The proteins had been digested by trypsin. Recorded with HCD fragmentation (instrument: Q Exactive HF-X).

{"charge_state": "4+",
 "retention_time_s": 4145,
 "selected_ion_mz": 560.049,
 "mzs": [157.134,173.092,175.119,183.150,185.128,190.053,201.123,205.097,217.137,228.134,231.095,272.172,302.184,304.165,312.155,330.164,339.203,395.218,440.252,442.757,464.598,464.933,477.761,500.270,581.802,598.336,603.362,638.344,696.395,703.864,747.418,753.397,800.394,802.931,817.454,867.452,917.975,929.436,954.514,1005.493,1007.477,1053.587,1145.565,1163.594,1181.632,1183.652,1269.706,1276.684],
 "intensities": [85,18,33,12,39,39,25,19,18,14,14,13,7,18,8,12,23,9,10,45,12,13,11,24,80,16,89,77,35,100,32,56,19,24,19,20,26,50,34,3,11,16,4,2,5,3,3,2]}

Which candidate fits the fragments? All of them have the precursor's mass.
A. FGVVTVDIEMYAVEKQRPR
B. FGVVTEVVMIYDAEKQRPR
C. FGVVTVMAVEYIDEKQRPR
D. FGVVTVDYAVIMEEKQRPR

B = FGVVTEVVMIYDAEKQRPR. Ion types: b and y; matched: 8 for A, 13 for B, 7 for C and 7 for D.

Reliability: 99%
Interpreted peaks: 175.119 is y1, 272.172 is y2, 442.757 is y7^2, 500.270 is y8^2, 581.802 is y9^2, 638.344 is y10^2, 703.864 is y11^2, 753.397 is y12^2, 802.931 is y13^2, 867.452 is y14^2, 917.975 is y15^2, 205.097 is b2, 304.165 is b3, 1145.565 is y9-17, 201.123 is int VT, 231.095 is int TE, 312.155 is int VTE-18, 330.164 is int VTE